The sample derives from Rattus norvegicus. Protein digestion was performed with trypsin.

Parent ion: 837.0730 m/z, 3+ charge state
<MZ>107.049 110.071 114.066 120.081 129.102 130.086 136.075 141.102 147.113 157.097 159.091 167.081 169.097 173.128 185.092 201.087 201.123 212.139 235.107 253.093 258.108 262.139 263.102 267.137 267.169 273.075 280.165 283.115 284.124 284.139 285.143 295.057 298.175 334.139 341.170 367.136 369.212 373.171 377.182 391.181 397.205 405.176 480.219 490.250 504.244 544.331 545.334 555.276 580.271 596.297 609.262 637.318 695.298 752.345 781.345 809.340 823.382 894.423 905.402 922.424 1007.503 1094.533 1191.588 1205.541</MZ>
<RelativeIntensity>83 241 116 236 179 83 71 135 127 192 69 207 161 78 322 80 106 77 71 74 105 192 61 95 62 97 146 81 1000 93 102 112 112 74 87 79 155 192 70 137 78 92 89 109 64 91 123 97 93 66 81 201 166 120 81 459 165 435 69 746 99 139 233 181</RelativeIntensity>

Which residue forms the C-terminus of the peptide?
Lysine, written K.

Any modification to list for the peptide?
No, none to report.

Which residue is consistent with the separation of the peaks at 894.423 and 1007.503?
Subtraction gives 113.080, which matches the residue mass of leucine or isoleucine (L/I) (113.084).

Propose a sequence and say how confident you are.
{"AEIEHDNIPADLPSIAADFVEDK": 0.99}

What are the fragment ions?
110.071 imm. H, 120.081 imm. F, 129.102 y1-H2O, 130.086 y1-NH3, 141.102 internal PA-CO, 147.113 y1, 157.097 internal PS-CO, 167.081 internal PS-H2O, 169.097 internal PA, 173.128 internal SI-CO, 185.092 internal PS, 201.087 b2, 201.123 internal SI, 235.107 internal DF-CO, 253.093 internal HD, 258.108 internal AAD, 262.139 y2, 263.102 internal DF, 280.165 internal LPS-H2O, 284.124 internal PAD, 298.175 internal LPS, 334.139 internal ADF, 367.136 internal HDN, 369.212 internal PSIA, 373.171 y3-H2O, 391.181 y3, 397.205 internal IPAD, 405.176 b7^2, 480.219 internal HDNI, 490.250 y4, 555.276 internal PSIAAD, 580.271 b5, 596.297 y11^2, 637.318 y5, 695.298 b6, 752.345 y6, 781.345 a7, 809.340 b7, 823.382 y7, 894.423 y8, 905.402 b8-NH3, 922.424 b8, 1007.503 y9, 1094.533 y10, 1191.588 y11, 1205.541 b11

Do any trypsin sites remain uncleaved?
Missed sites: 0.

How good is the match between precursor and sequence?
The m/z calculates to 837.0746, so the error is -1.9 ppm.

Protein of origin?
Albumin (Alb, P02770), residues 315 to 337.

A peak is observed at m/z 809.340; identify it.
Ion b7 is the peak at m/z 809.340: the first 7 residues (AEIEHDN), charge 1+.